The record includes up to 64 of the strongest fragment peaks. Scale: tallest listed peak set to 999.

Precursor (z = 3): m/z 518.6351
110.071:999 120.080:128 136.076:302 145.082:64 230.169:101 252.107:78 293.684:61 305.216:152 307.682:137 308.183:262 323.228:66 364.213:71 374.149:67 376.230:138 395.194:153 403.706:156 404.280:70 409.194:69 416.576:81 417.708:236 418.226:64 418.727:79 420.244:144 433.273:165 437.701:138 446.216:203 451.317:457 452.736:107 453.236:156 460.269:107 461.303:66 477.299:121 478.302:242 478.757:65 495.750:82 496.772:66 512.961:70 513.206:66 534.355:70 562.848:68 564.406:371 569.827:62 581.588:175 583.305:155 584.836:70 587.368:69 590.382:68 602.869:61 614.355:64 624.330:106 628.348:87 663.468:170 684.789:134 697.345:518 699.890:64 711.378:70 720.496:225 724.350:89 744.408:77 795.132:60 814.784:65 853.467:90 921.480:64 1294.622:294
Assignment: [TMTpro]-DYNHGVLK[TMTpro]
Confidence in the match: 99%
Modifications: a TMTpro tag on the N-terminus and a TMTpro tag on K8
Formula: C58[13C]14H114N14[15N]4O19
Precursor error: -1.5 ppm
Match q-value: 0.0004
Protein match: Protein ARV1 (ARV1, Q9H2C2)
Observed mass: 1552.883 Da
Marked peaks: y1 451.317, y2 564.406, y3 663.468, y4 720.496, b1 420.244, b2 583.305, b3 697.345, b4++ 417.708, b5++ 446.216, b6++ 495.750, b4-NH3++ 409.194, b5-NH3++ 437.701, parent-NH3+++ 512.961, int. NH 252.107, imm H 110.071, imm Y 136.076, whole tag 305.216

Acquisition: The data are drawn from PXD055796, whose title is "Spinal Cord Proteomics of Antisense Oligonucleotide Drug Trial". The specimen is from Homo sapiens. Experimental condition: run type: fraction series; material: spinal cord tissue; extract: high-pH reversed-phase peptide fraction; fraction: 86. Enzyme: trypsin. The spectra come from Orbitrap Astral, and fragmentation was by HCD.